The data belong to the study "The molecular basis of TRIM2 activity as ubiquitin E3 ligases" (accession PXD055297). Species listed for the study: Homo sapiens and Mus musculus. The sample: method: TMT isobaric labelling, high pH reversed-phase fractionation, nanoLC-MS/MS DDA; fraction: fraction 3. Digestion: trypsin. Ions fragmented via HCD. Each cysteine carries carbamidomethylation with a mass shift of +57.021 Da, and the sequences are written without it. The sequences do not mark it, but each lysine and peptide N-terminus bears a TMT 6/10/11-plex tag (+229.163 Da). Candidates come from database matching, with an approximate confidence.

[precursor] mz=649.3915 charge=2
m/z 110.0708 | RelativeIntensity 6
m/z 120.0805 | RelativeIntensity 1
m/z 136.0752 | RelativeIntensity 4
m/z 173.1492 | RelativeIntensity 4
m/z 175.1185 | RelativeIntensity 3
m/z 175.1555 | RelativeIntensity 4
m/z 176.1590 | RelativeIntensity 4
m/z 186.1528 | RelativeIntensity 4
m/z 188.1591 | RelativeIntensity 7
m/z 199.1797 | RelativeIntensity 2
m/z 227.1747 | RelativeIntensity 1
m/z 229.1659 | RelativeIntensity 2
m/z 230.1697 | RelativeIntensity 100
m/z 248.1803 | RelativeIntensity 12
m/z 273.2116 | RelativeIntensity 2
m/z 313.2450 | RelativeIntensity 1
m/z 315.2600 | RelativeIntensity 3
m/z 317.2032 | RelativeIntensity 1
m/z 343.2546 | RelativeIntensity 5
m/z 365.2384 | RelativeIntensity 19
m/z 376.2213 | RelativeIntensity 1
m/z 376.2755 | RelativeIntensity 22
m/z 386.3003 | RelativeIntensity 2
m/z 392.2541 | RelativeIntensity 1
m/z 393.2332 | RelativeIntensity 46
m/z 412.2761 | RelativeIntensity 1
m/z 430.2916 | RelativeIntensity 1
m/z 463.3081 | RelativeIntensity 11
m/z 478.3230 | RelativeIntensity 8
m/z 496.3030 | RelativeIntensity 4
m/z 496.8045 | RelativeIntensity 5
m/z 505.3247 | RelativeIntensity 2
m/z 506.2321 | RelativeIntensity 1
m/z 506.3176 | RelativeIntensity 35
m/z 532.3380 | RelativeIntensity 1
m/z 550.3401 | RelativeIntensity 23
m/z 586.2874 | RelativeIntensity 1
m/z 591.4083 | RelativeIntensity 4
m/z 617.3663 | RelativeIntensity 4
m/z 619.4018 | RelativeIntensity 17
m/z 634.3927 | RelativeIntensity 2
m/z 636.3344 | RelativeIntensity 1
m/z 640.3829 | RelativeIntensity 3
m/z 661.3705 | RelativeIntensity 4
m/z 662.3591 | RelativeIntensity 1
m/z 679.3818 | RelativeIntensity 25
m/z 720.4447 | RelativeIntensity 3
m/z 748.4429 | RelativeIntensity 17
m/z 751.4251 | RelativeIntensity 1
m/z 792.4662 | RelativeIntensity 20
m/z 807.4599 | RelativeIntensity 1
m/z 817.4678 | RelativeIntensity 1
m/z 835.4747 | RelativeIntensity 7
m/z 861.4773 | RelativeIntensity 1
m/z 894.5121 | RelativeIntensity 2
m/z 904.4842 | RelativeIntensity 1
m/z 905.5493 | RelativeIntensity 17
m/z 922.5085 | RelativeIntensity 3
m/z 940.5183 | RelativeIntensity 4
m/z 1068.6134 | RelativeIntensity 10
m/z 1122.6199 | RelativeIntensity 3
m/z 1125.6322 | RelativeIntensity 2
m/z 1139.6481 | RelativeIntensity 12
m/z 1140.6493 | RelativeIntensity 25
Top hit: YLIESSK
Assignment confidence: confident
Molecular formula: C54[13C]8H102N10[15N]2O17
Error: -0.8 ppm
Intensity explained: 72%
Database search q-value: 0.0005
From protein: UDP-glucose:glycoprotein glucosyltransferase 1 (Uggt2, E9Q4X2)
Position in protein: 284-290
Observed mass: 1296.768 Da
Residues the ladder does not order: none
What each peak is: 376.2755 [y1 +K], 463.3081 [y2 +S], 550.3401 [y3 +S], 679.3818 [y4 +E], 792.4662 [y5 +I], 905.5493 [y6 +L], 393.2332 [b1 +Y], 506.3176 [b2 +L], 619.4018 [b3 +I], 748.4429 [b4 +E], 835.4747 [b5 +S], 922.5085 [b6 +S], 661.3705 [y4-18], 662.3591 [y4-17], 817.4678 [b5-18], 365.2384 [a1], 478.3230 [a2], 591.4083 [a3], 720.4447 [a4], 894.5121 [a6], 640.3829 [precursor-18^2+], 199.1797 [internal LI-28], 227.1747 [internal LI], 136.0752 [imm(Y)], 230.1697 [intact tag]